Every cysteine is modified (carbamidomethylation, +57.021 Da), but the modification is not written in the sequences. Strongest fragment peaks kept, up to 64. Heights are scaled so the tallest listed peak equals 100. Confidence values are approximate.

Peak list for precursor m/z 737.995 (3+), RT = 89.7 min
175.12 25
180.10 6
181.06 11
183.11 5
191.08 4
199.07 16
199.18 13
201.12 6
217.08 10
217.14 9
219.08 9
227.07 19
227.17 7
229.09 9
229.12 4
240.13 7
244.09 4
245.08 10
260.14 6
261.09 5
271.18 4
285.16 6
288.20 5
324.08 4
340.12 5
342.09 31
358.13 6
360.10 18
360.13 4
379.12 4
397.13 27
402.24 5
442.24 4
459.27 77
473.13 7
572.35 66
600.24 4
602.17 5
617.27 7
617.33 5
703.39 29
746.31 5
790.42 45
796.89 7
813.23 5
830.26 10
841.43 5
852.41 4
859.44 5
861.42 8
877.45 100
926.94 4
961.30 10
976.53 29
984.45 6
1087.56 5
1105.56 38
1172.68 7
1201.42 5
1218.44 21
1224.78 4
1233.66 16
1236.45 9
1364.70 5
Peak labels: y1 175.12; y2 288.20; y3 402.24; y4 459.27; y5 572.35; y6 703.39; y7 790.42; y8 877.45; y9 976.53; y10 1105.56; y11 1233.66; y11^2 617.33; y12 1364.70; y14^2 796.89; y15^2 861.42; y16^2 926.94; y17^2 984.45; b2 245.08; b3 360.10; b10 1236.45; y2-NH3 271.18; y4-NH3 442.24; y8-H2O 859.44; y10-H2O 1087.56; y15-H2O^2 852.41; b2-H2O 227.07; b3-H2O 342.09; b4-H2O 473.13; b5-H2O 602.17; b7-H2O 830.26; b8-H2O 961.30; b10-H2O 1218.44; a2 217.08; int(SM-CO) 191.08; int(EV-CO) 201.12; int(SM) 219.08; int(NN) 229.09; int(EV) 229.12; int(EN) 244.09; int(MK) 260.14; int(ME) 261.09; int(IGN) 285.16; int(ENN-H2O) 340.12; int(ENN) 358.13; int(NNM) 360.13
Putative peptide: EDDMENNMKEVSSMIGNLR (near certain, 99%)
Modified residues: none
Elemental formula: C87H146N26O35S3
Calculated monoisotopic mass: 2210.9606 Da
Matched intensity: 82%
Bond coverage: 16 of 18
Observed mass: 2210.963 Da
Order taken from the database: E1-D2

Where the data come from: The study's record names Homo sapiens and Doryteuthis pealeii. enzyme=trypsin. Tandem mass spectra were obtained on Orbitrap Exploris 480 by means of HCD fragmentation.